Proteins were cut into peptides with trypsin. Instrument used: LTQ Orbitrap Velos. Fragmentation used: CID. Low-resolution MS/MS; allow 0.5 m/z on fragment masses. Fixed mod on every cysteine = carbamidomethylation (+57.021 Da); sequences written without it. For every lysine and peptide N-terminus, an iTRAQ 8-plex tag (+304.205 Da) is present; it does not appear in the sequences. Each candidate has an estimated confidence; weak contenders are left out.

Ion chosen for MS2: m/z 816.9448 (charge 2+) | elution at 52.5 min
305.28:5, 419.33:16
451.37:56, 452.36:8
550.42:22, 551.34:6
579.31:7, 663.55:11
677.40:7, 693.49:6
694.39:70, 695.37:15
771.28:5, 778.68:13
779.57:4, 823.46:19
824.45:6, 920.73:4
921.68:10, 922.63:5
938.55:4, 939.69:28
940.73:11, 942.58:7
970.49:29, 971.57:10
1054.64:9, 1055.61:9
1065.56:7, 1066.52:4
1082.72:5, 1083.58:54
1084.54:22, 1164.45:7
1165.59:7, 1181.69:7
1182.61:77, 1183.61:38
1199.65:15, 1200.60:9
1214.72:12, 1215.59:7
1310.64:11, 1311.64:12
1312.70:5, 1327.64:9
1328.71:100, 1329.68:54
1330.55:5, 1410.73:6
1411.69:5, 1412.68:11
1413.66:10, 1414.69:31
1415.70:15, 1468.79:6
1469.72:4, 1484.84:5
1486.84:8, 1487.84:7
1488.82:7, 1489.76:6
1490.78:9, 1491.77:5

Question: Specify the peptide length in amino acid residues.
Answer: The peptide has 8 residues.

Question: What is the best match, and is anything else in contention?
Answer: NCDEFLVK
Probability correct: 0.99
Alternative assignments: nothing close

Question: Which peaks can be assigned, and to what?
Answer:
m/z 419.33: b_1
m/z 451.37: y_1
m/z 452.36: y_1 13C
m/z 550.42: y_2
m/z 579.31: b_2
m/z 663.55: y_3
m/z 677.40: b_3-NH3
m/z 694.39: b_3
m/z 695.37: b_3 13C
m/z 823.46: b_4
m/z 824.45: b_4 13C
m/z 921.68: y_5-H2O
m/z 939.69: y_5
m/z 940.73: y_5 13C
m/z 942.58: a_5
m/z 970.49: b_5
m/z 971.57: b_5 13C
m/z 1054.64: y_6
m/z 1065.56: b_6-H2O
m/z 1083.58: b_6
m/z 1084.54: b_6 13C
m/z 1165.59: b_7-NH3
m/z 1182.61: b_7
m/z 1183.61: b_7 13C
m/z 1214.72: y_7
m/z 1215.59: y_7 13C

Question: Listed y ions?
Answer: y1, y2, y3, y5, y6 and y7.

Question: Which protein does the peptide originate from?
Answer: Cytoplasmic aconitate hydratase (Aco1, Q63270, Rattus norvegicus), residues 49 to 56.

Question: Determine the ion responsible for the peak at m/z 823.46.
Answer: m/z 823.46 is labelled b_4, which refers to the first 4 residues (NCDE), charge 1+.

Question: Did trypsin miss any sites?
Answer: None were missed.